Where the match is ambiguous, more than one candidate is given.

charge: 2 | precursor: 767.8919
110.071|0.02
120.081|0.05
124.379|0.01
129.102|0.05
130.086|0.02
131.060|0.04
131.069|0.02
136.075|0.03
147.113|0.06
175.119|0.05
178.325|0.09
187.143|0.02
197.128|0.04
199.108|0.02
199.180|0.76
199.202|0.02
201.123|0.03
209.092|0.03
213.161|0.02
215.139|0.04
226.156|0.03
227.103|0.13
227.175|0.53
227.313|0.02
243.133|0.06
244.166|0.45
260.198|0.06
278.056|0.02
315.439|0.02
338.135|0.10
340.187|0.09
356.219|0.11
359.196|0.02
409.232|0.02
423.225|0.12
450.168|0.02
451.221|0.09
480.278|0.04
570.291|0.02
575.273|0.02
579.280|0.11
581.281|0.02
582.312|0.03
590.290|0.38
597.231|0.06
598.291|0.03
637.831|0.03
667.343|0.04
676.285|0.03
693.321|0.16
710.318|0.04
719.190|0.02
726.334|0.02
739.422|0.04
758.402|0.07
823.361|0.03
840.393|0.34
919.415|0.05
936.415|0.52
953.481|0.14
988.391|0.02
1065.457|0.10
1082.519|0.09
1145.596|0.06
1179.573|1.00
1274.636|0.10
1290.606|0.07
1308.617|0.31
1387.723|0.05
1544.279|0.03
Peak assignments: 147.113 y1, 244.166 y2, 359.196 y3, 579.280 y5, 693.321 y6, 840.393 y7, 953.481 y8, 1082.519 y9, 1179.573 y10, 590.290 y10²⁺, 1308.617 y11, 227.175 b2, 356.219 b3, 582.312 b5, 129.102 y1-H2O, 130.086 y1-NH3, 226.156 y2-H2O, 823.361 y7-NH3, 581.281 y10-H2O²⁺, 1290.606 y11-H2O, 199.180 a2, 199.108 internal-EP-CO, 209.092 internal-EP-H2O, 215.139 internal-IE-CO, 227.103 internal-EP, 243.133 internal-IE, 340.187 internal-IEP, 120.081 Imm-F, 136.075 Imm-Y
Proposed peptides: {"LIEPEIFNGYDPK": "99%"}
Elemental formula: C72H107N15O22
Monoisotopic mass: 1533.7715 Da
Matched intensity: 70%
Bonds covered: 10 of 12
Measured neutral mass: 1533.769 Da
Residues the ladder does not order: G9-Y10

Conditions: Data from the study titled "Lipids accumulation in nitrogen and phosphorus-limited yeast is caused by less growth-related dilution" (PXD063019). The study's record names Yarrowia lipolytica and Rhodotorula toruloides. The sample: strain: IFO0880; material: cells; method: label-free data-dependent acquisition, Orbitrap Fusion Lumos. The proteins underwent trypsin digestion. Fragmented using HCD.